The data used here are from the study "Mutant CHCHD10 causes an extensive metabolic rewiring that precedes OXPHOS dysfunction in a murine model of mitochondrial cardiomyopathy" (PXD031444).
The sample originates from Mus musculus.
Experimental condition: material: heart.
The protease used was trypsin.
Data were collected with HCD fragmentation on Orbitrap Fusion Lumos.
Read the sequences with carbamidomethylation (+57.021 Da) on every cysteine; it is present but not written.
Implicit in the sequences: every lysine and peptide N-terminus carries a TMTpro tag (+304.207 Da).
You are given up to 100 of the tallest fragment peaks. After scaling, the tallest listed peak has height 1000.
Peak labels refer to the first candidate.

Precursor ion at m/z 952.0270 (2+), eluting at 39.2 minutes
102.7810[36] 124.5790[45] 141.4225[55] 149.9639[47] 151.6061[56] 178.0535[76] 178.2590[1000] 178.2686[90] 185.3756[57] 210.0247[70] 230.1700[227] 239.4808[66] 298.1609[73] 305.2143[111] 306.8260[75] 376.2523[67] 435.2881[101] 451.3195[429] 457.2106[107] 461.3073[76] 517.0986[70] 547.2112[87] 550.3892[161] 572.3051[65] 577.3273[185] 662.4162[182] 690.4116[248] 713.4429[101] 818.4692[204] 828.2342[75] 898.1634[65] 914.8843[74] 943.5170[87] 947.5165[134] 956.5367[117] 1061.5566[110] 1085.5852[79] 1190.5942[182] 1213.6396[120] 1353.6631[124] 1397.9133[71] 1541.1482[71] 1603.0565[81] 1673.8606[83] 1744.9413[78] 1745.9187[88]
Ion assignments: 451.3195 is y1 +K; 550.3892 is y2 +V; 956.5367 is y5 +NEY; 1085.5852 is y6 +E; 1213.6396 is y7 +Q; 577.3273 is b3 +GTN; 690.4116 is b4 +I; 818.4692 is b5 +Q; 947.5165 is b6 +E; 1061.5566 is b7 +N; 1190.5942 is b8 +E; 1353.6631 is b9 +Y; 435.2881 is a2; 662.4162 is a4; 943.5170 is parent-NH3 2+; 305.2143 is tag ion
Top candidate: GTNIQENEYVK 0.99
Mods: only the fixed ones | Error: +2.7 ppm | Protein: Protein pelota homolog (Pelo, Q80X73) | Protein positions: 85-95 | Protein's organism: Mus musculus | Observed mass: 1902.039 Da | Order not shown by the fragments: G1-N3